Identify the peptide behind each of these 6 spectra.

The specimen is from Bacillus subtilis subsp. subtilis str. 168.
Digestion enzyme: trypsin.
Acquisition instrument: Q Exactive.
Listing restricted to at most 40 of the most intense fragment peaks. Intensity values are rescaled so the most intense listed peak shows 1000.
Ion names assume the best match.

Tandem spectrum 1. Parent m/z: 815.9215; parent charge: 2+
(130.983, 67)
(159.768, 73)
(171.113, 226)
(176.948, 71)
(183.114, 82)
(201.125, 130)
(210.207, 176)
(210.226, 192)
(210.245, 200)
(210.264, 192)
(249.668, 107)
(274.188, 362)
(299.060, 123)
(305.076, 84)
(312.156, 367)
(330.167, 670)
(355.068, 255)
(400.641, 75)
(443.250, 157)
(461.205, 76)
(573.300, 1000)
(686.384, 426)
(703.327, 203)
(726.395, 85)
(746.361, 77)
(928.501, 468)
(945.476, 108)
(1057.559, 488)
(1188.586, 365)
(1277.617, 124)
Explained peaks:
y2 +VR	274.19
y5 +PSD	573.30
y6 +L	686.38
y8 +IE	928.50
y9 +E	1057.56
y10 +M	1188.59
b2 +IS	201.13
b3 +E	330.17
b4 +I	443.25
b6 +ME	703.33
b8 +IE	945.48
b2-H2O	183.11
b3-H2O	312.16
int(SEIM)	461.21
Top hit: ISEIMEIELPSDVR
Conf.: 0.99
Modifications: none | Molecular formula: C70H119N17O25S | Intensity explained: 70% | Bonds covered: 8 of 13 | Protein match: Glycerol-3-phosphate dehydrogenase [NAD(P)+] (gpsA, P46919) | Protein's organism: Bacillus subtilis | Precursor neutral mass: 1629.828 Da

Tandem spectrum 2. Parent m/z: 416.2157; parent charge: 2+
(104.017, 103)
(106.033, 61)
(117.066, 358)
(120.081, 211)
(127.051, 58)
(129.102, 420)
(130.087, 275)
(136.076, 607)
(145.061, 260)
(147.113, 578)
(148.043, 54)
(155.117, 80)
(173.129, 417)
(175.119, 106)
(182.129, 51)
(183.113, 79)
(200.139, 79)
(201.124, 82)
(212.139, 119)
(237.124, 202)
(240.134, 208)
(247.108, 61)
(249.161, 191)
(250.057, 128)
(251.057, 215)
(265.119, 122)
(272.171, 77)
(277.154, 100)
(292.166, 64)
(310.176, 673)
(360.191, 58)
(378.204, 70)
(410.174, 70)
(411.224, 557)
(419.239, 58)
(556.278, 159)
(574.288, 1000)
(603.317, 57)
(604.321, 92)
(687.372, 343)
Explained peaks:
y1 +K	147.11
y2 +Y	310.18
y3 +T	411.22
y4 +Y	574.29
y5 +L	687.37
b2 +GS	145.06
y1-H2O	129.10
y1-NH3	130.09
y2-H2O	292.17
y4-H2O	556.28
b2-H2O	127.05
b3-H2O	240.13
a2	117.07
int(SL-CO)	173.13
int(SL-H2O)	183.11
int(SL)	201.12
int(YT-CO)	237.12
int(YT-H2O)	247.11
int(LY-CO)	249.16
int(YT)	265.12
int(LY)	277.15
int(LYT-H2O)	360.19
int(LYT)	378.20
Y immonium	136.08
Top hit: GSLYTYK
Conf.: 0.99
Modifications: none | Molecular formula: C39H58N8O12 | Intensity explained: 82% | Bonds covered: 5 of 6 | Protein match: Uncharacterized ABC transporter ATP-binding protein YfmR (yfmR, O06476) | Protein's organism: Bacillus subtilis | Precursor neutral mass: 830.417 Da

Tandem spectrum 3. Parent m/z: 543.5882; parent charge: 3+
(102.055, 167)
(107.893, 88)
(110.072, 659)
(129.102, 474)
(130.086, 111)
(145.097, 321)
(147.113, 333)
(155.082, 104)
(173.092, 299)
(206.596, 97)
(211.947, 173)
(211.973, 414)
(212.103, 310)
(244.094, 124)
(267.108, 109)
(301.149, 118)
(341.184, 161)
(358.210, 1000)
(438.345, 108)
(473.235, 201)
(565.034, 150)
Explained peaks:
y1 +K	147.11
y3 +PN	358.21
y4 +D	473.24
b2 +AT	173.09
b4 +GA	301.15
y1-H2O	129.10
y1-NH3	130.09
y3-NH3	341.18
b2-H2O	155.08
b3-H2O	212.10
a2	145.10
int(QD)	244.09
E immonium	102.06
Top hit: ATGAGQQDQAEVDPNK
Conf.: 0.90
Modifications: none | Molecular formula: C65H105N21O28 | Intensity explained: 67% | Bonds covered: 5 of 15 | Protein match: Dihydrolipoyllysine-residue acetyltransferase component of pyruvate dehydrogenase complex (pdhC, P21883) | Protein's organism: Bacillus subtilis | Precursor neutral mass: 1627.743 Da

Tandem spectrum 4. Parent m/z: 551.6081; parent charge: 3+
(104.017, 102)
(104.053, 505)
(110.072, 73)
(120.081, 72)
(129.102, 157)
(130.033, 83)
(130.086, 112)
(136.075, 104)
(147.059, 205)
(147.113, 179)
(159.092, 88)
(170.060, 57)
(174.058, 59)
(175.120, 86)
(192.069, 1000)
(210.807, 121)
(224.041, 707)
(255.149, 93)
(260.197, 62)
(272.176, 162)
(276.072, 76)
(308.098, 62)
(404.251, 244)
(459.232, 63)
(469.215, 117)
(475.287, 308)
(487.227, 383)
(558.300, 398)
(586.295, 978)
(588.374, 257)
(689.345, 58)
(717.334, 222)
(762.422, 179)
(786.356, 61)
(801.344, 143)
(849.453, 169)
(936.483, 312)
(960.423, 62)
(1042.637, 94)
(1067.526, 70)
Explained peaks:
y1 +K	147.11
y2 +I	260.20
y4 +GS	404.25
y5 +A	475.29
y6 +L	588.37
y7 +C[+71.0371]	762.42
y8 +S	849.45
y9 +S	936.48
y10 +M	1067.53
b5	487.23
b6 +V	586.30
b7 +M	717.33
y1-H2O	129.10
y1-NH3	130.09
b5-H2O	469.22
b8-H2O	786.36
a5	459.23
a6	558.30
a7	689.35
M immonium	104.05
Top hit: RDGGTVMSSC[+71.0371]LAGSIK
Conf.: 0.90
Protein match: Isochorismate synthase MenF (menF, P23973) | Protein's organism: Bacillus subtilis | Precursor neutral mass: 1651.802 Da

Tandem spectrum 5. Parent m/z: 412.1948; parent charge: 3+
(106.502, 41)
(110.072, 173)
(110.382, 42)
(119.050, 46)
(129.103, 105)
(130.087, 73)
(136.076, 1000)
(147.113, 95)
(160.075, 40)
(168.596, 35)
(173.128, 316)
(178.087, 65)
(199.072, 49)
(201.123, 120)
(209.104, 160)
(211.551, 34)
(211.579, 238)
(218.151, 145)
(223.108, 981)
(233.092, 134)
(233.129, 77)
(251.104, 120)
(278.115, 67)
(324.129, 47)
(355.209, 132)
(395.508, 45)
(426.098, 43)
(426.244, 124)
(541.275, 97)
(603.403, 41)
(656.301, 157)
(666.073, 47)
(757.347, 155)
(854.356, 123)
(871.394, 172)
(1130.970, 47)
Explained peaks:
y1 +K	147.11
y2 +A	218.15
y3 +H	355.21
y4 +A	426.24
y5 +D	541.28
y6 +D	656.30
y7 +T	757.35
y8 +N	871.39
b2 +LS	201.12
y1-H2O	129.10
y1-NH3	130.09
y8-NH3	854.36
a2	173.13
int(AH)	209.10
int(SY-CO)	223.11
int(SY-H2O)	233.09
int(SY)	251.10
int(YN)	278.12
int(DAH)	324.13
H immonium	110.07
Y immonium	136.08
Top hit: LSYNTDDAHAK
Conf.: 0.99
Modifications: none | Molecular formula: C52H79N15O20 | Intensity explained: 83% | Bonds covered: 9 of 10 | Protein match: Oligopeptide-binding protein OppA (oppA, P24141) | Protein's organism: Bacillus subtilis | Precursor neutral mass: 1233.563 Da

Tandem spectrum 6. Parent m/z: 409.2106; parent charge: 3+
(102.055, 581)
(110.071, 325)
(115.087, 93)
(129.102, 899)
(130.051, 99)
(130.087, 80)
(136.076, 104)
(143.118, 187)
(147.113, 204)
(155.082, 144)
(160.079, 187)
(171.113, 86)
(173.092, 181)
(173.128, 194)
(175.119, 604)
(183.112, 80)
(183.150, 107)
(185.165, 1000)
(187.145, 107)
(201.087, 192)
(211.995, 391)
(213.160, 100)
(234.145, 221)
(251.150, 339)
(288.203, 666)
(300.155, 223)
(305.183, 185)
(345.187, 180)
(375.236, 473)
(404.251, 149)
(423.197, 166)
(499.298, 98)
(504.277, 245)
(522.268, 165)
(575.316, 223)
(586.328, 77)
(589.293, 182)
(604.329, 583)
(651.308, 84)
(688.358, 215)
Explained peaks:
y1 +R	175.12
y2 +I	288.20
y3 +S	375.24
y4 +E	504.28
y5 +A	575.32
b2 +IH	251.15
b4 +GD	423.20
b5 +V	522.27
b6 +E	651.31
int(VEA)	300.16
E immonium	102.06
H immonium	110.07
Top hit: IHGDVEAESIR
Conf.: 0.99
Modifications: none | Molecular formula: C51H84N16O19 | Intensity explained: 39% | Bonds covered: 8 of 10 | Protein match: Uncharacterized protein YhbE (yhbE, P39132) | Protein's organism: Bacillus subtilis | Precursor neutral mass: 1224.610 Da